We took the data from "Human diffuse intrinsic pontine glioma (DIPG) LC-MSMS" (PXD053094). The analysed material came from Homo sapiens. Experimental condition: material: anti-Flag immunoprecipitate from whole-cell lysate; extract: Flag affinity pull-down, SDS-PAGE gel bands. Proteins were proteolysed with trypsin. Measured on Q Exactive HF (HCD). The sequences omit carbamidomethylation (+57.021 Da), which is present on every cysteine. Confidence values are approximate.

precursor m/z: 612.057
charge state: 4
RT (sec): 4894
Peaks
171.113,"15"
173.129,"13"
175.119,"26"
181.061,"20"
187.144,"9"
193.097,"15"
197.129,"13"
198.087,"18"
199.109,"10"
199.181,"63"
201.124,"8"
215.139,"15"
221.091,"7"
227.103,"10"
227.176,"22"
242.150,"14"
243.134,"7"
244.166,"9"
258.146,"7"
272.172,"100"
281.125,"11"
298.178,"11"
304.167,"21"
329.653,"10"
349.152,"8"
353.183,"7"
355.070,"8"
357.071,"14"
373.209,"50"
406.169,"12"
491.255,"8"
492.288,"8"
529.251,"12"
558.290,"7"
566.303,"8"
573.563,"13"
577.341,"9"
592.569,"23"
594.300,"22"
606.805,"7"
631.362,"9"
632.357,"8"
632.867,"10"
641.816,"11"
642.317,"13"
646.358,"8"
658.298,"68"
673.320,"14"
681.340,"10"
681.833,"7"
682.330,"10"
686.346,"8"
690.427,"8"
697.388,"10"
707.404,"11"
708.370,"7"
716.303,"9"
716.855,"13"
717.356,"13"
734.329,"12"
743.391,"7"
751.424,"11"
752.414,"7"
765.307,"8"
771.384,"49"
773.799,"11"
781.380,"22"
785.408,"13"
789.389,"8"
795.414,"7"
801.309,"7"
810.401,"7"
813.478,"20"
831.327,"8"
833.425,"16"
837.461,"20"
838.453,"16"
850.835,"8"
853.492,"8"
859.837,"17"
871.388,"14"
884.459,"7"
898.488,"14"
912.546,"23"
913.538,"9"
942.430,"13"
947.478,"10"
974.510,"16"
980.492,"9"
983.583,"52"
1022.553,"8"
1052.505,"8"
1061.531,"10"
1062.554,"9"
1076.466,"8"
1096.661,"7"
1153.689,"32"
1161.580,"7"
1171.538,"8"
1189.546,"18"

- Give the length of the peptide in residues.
  20 residues long.

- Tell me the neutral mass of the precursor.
  2444.199 Da, found by subtracting 1.00728 from the m/z and multiplying the difference by 4.

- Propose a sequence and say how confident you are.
  1. RM[+15.9949]PQELIEASNWHGFFLPEK (0.99)

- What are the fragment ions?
  658.298 b5, 373.209 y3, 771.384 b6, 781.380 y13++, 594.300 b5-CH4SO, 837.461 y7, 974.510 y8, 717.356 y12++ iso1, 716.855 y12++, 529.251 b4, 329.653 b5++, 681.340 y11++, 258.146 y2-H2O, 743.391 a6, 884.459 b7